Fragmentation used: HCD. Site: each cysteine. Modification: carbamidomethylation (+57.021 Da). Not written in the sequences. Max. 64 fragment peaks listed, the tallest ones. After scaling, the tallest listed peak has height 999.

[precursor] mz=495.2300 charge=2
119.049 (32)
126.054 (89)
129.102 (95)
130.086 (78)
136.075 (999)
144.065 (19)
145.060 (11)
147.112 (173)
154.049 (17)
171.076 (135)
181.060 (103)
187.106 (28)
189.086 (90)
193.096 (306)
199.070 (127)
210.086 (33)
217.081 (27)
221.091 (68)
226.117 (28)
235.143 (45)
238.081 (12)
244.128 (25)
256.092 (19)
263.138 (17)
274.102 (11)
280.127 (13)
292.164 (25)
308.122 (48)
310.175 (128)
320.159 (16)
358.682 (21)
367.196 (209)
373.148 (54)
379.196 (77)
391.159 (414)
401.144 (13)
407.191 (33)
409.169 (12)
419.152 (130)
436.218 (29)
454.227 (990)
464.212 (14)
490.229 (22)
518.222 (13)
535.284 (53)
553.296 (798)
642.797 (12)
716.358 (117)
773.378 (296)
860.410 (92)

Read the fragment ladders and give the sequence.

In neutral form, the 2+ precursor at m/z 495.2300 has a mass of 988.445 Da.

y ladder from the C-terminus, baseline water + proton = 19.018:
y1 147.112: +128.094 = K
y2 310.175: +163.063 = Y
y3 367.196: +57.021 = G
y4 454.227: +87.031 = S
y5 553.296: +99.069 = V
y6 716.358: +163.062 = Y
y7 773.378: +57.020 = G
y8 860.410: +87.032 = S
From: last y ion; to: whole peptide (MH+); difference: 129.04 = E

b series, N-terminal end first, starting from the mass of a proton (1.007):
b2 217.081: +216.074 = a gap (could be D + T, or E + S, in either order)
b3 274.102: +57.021 = G

The match is ESGYVSGYK (calculated mass 988.450 Da).

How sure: 99%
Matched peaks: y1-18 = 129.102, y1-17 = 130.086, immonium Y = 136.075, int(SG) = 145.060, y1 = 147.112, int(VS) = 187.106, a2 = 189.086, int(GY-28) = 193.096, b2-18 = 199.070, b2 = 217.081, int(GY) = 221.091, int(VSG-18) = 226.117, int(YV-28) = 235.143, int(VSG) = 244.128, b3-18 = 256.092, int(YV) = 263.138, b3 = 274.102, y2-18 = 292.164, int(SGY) = 308.122, y2 = 310.175, int(GYV) = 320.159, y6(2+) = 358.682, y3 = 367.196, int(SGYV) = 407.191, b4-18 = 419.152, y4-18 = 436.218, y4 = 454.227, b5-18 = 518.222, y5-18 = 535.284, y5 = 553.296, y6 = 716.358, y7 = 773.378, y8 = 860.410